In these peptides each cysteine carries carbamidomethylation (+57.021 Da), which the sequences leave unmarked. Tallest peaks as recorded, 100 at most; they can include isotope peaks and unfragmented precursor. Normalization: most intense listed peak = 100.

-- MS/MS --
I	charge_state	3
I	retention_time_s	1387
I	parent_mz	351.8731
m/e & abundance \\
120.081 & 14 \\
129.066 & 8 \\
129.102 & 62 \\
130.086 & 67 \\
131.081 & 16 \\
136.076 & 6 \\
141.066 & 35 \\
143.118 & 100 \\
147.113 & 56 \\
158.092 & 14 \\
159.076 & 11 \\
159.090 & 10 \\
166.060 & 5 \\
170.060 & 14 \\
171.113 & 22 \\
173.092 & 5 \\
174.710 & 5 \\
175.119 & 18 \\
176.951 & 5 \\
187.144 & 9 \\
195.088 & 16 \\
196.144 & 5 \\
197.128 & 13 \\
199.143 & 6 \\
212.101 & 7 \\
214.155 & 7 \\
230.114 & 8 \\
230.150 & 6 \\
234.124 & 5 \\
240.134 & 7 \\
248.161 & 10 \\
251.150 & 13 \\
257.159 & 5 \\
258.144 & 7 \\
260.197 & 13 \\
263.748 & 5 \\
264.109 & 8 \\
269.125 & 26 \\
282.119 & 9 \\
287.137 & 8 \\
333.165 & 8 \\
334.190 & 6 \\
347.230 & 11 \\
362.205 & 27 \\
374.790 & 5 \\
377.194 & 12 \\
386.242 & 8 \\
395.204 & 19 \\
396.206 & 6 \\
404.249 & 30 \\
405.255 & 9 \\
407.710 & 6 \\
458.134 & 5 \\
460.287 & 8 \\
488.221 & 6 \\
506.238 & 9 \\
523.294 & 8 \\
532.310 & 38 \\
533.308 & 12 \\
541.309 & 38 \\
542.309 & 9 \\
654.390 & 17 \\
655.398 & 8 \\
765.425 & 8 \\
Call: LGTQLHGSLK
Reliability: near certain
Molecular formula: C46H80N14O14
Theoretical neutral mass: 1052.5978 Da
Error: -0.4 ppm
Intensity explained: 68%
Bond coverage: 7 of 9
Protein: Superoxide dismutase (sodA, B4F0C0)
Position in protein: 91-100
Protein's organism: Proteus mirabilis
Marked peaks: 129.102: y1-18, 130.086: y1-17, 131.081: int GT-28, 141.066: int GT-18, 143.118: a2, 147.113: y1, 159.076: int GT, 171.113: b2, 195.088: int HG, 212.101: int TQ-18, 230.114: int TQ, 240.134: int GSL-18, 251.150: int LH, 258.144: int GSL, 260.197: y2, 264.109: int HGS-18, 269.125: int GTQ-18, 282.119: int HGS, 287.137: int GTQ, 347.230: y3, 386.242: y4-18, 395.204: int LHGS, 396.206: int LHGS iso1, 404.249: y4, 405.255: y4 iso1, 523.294: y5-18, 541.309: y5, 542.309: y5 iso1, 654.390: y6, 655.398: y6 iso1, 765.425: y7-17

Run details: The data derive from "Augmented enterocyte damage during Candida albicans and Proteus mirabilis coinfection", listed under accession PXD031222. Species in the dataset: Candida albicans and Proteus mirabilis HI4320. Enzyme used for proteolysis: trypsin. Instrument: Q Exactive HF.